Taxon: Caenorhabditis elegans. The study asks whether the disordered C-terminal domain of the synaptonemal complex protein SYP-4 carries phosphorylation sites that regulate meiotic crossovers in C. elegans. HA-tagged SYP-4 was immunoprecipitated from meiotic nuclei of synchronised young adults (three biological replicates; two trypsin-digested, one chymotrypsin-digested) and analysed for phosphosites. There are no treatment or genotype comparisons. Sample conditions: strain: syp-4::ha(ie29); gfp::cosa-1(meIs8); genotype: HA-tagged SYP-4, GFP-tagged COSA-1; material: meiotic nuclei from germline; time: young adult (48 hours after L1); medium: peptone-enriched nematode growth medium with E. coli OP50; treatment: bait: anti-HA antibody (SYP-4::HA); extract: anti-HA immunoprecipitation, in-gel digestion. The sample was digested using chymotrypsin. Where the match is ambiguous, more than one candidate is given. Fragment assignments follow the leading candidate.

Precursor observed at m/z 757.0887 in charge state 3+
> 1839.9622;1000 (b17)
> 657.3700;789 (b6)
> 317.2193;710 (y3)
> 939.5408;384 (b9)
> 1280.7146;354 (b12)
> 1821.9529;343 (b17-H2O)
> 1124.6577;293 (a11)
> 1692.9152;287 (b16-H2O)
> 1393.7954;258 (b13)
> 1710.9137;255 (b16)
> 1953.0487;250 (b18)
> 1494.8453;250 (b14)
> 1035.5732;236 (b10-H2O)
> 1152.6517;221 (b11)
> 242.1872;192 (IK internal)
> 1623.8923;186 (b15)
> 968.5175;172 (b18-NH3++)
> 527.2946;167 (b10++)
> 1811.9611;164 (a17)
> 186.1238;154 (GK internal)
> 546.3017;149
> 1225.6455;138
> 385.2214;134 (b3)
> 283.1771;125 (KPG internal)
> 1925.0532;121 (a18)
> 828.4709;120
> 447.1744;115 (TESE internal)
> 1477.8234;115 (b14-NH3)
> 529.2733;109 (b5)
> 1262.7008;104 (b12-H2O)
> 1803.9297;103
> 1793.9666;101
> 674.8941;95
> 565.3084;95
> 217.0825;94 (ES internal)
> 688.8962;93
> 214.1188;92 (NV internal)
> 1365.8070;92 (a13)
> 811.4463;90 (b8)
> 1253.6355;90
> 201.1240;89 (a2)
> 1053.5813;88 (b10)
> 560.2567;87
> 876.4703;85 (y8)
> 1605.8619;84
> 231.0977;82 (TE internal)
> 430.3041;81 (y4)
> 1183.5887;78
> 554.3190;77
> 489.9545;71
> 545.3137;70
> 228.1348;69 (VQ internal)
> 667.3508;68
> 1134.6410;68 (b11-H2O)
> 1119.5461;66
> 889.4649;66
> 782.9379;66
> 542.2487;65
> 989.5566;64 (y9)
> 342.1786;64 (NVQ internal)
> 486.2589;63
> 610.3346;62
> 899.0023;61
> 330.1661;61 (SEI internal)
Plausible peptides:
- EVRGSKPGKNVQLTESEIKGL 99%
Modifications: none
Formula: C97H169N29O33
Calculated monoisotopic mass: 2268.2438 Da
Precursor error: +0.2 ppm
Matched intensity: 81%
Bond coverage: 14 of 20
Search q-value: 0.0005
Organism: Caenorhabditis elegans
Precursor neutral mass: 2268.244 Da